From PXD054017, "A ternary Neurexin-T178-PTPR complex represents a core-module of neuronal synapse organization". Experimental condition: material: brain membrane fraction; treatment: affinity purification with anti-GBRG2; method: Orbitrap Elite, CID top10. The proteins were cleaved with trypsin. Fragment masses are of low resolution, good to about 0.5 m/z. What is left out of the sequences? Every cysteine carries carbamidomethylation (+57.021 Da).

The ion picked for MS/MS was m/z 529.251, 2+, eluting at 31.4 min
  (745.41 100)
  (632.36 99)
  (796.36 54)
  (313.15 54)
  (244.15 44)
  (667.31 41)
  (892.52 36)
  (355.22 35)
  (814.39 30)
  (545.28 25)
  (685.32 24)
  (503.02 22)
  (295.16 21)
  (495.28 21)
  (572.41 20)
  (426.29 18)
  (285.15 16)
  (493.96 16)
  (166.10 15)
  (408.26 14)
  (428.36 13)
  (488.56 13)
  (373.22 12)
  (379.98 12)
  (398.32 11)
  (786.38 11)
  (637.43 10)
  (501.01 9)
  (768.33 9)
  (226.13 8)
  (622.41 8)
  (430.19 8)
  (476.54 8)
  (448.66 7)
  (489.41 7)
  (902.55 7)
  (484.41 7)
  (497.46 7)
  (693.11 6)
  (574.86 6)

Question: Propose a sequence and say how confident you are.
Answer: {"[+27.9949]-HFISGDEPK": "highly likely, 90%"}

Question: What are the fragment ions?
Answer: 745.41 (y7) | 632.36 (y6) | 796.36 (b7-H2O) | 313.15 (b2) | 244.15 (y2) | 667.31 (b6-H2O) | 892.52 (y8) | 355.22 (y3-H2O) | 814.39 (b7) | 545.28 (y5) | 685.32 (b6) | 295.16 (b2-H2O) | 495.28 (b4-H2O) | 426.29 (b3) | 285.15 (a2) | 166.10 (b1) | 408.26 (b3-H2O) | 373.22 (y3) | 398.32 (a3) | 786.38 (a7) | 226.13 (y2-H2O)